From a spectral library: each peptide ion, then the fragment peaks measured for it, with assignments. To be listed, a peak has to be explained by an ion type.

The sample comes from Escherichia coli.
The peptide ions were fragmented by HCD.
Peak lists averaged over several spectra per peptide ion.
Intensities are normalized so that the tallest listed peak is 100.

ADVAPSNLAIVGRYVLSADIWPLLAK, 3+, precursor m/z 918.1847
200.139; 5% "y2-H2O" | 201.123; 4% "y2-NH3" | 211.144; 10% "int. PL" | 215.103; 4% "int. DV" | 218.150; 11% "y2" |
228.134; 3% "int. NL" | 229.118; 3% "int. DI" | 258.145; 13% "a3" | 268.129; 3% "b3-H2O" | 281.125; 4% "int. PSN-H2O" |
286.140; 100% "b3" | 299.135; 12% "int. PSN" | 324.228; 10% "int. PLL" | 329.182; 8% "a4" | 331.234; 12% "y3" |
357.177; 20% "b4" | 395.266; 7% "int. PLLA" | 412.221; 9% "int. PSNL" | 541.371; 56% "y5" | 596.342; 5% "int. PSNLAI" |
727.451; 19% "y6" | 768.387; 3% "b8" | 840.538; 12% "y7" | 851.487; 12% "y15^2+" | 901.023; 14% "y16^2+" |
955.562; 9% "y8" | 957.566; 15% "y17^2+" | 993.084; 25% "y18^2+" | 1026.600; 6% "y9" | 1049.628; 8% "y19^2+" |
1106.647; 8% "y20^2+" | 1113.631; 13% "y10" | 1189.690; 3% "y22-H2O^2+" | 1198.694; 84% "y22^2+" | 1226.713; 12% "y11" |
1234.217; 15% "y23^2+" | 1283.750; 8% "y24^2+"
Probability: 0.99

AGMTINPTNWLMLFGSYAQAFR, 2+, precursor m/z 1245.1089
175.120; 14% "y1" | 187.145; 5% "int. TI-CO" | 197.130; 6% "int. TI-H2O" | 199.109; 3% "int. PT" | 212.104; 6% "int. NP" |
215.086; 5% "int. MT-H2O" | 215.140; 12% "int. TI" | 228.135; 5% "int. IN" | 233.097; 4% "int. MT" | 260.108; 6% "b3" |
272.108; 6% "int. GMT-H2O" | 290.119; 4% "int. GMT" | 311.174; 3% "int. TIN-H2O" | 322.189; 8% "y2" | 325.189; 8% "int. INP" |
329.183; 7% "int. TIN" | 343.145; 30% "b4-H2O" | 361.156; 20% "b4" | 393.225; 14% "y3" | 446.245; 9% "a5" |
456.229; 18% "b5-H2O" | 474.241; 6% "b5" | 499.233; 9% "int. PTNW" | 521.286; 10% "y4" | 570.273; 12% "b6-H2O" |
571.260; 10% "b6-NH3" | 588.288; 10% "b6" | 592.325; 13% "y5" | 612.319; 6% "int. PTNWL" | 743.360; 5% "int. PTNWLM" |
755.387; 12% "y6" | 842.419; 13% "y7" | 882.420; 4% "b9-H2O" | 883.409; 5% "b9-NH3" | 899.441; 68% "y8" |
1046.510; 68% "y9" | 1069.485; 10% "b10-NH3" | 1086.513; 7% "b10" | 1159.596; 52% "y10" | 1182.573; 7% "b11-NH3" |
1290.638; 69% "y11" | 1403.722; 53% "y12" | 1589.801; 35% "y13" | 1703.847; 20% "y14" | 1804.905; 11% "y15" |
1884.937; 11% "y16-NH3" | 1901.960; 100% "y16" | 1998.970; 6% "y17-NH3" | 2015.996; 39% "y17"
Probability: 0.99

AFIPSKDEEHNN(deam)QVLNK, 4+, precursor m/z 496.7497
147.113; 43% "y1" | 191.118; 100% "a2" | 219.113; 58% "b2" | 244.129; 13% "y2-NH3" | 261.156; 38% "y2" |
357.214; 9% "y3-NH3" | 374.240; 17% "y3" | 473.307; 12% "y4" | 551.600; 85% "y14^3+" | 584.341; 11% "y5-NH3" |
601.366; 15% "y5" | 626.285; 11% "b11-NH3^2+" | 670.808; 10% "y11^2+" | 716.391; 13% "y6" | 734.855; 16% "y12^2+" |
769.365; 9% "y13-H2O^2+" | 769.859; 12% "y13-NH3^2+" | 826.898; 25% "y14^2+" | 830.439; 17% "y7"
Probability: 0.90
Also possible: AFIPSKDEEHN(deam)NQVLNK (0.10)